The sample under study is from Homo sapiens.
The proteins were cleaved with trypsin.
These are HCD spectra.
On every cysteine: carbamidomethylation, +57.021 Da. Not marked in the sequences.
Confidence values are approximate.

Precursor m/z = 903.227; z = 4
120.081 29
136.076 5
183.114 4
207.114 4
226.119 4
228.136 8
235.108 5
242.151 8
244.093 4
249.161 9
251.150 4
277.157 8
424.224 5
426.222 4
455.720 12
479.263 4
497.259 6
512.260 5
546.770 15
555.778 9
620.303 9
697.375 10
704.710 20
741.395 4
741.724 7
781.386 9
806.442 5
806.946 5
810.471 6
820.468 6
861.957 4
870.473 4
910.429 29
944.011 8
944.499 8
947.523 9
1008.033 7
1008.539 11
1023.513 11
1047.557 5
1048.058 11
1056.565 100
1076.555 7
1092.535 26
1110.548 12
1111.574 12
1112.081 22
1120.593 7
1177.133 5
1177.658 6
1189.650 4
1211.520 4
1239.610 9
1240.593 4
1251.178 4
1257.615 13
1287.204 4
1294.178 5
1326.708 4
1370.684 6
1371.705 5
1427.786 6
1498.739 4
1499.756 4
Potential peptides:
1. HLDLSTNEISFLQPGAFQALTHLEHLSLAHNR, very strong, 99%
Modified residues: none | Calculated mass: 3608.8488 Da | Explained intensity: 80% | Precursor neutral mass: 3608.879 Da | Residues the ladder does not order: H1-L2, D3-L4, S5-N7, G15-A16, A19-T21, H25-L26, S27-L28, H30-R32
Annotation: [(120.081, "imm F"), (207.114, "internal-SF-CO"), (226.119, "internal-QP"), (235.108, "internal-SF"), (242.151, "internal-LQ"), (244.093, "internal-NE"), (251.150, "b2"), (426.222, "y3"), (455.720, "b8++"), (479.263, "b4"), (497.259, "y4"), (512.260, "b9++"), (546.770, "b10-H2O++"), (555.778, "b10++"), (620.303, "b11-H2O++"), (697.375, "y6"), (704.710, "y19+++"), (781.386, "b7"), (806.442, "y14++"), (806.946, "y14++ M+1"), (861.957, "y15-NH3++"), (870.473, "y15++"), (910.429, "b8"), (944.011, "y16++"), (947.523, "y8"), (1008.033, "y18++"), (1008.539, "y18++ M+1"), (1023.513, "b9"), (1047.557, "y19-H2O++"), (1048.058, "y19-NH3++"), (1056.565, "y19++"), (1076.555, "y9"), (1092.535, "b10-H2O"), (1110.548, "b10"), (1112.081, "y20-NH3++"), (1120.593, "y20++"), (1177.133, "y21++"), (1189.650, "y10"), (1239.610, "b11-H2O"), (1240.593, "b11-NH3"), (1257.615, "b11"), (1294.178, "y23++"), (1326.708, "y11")]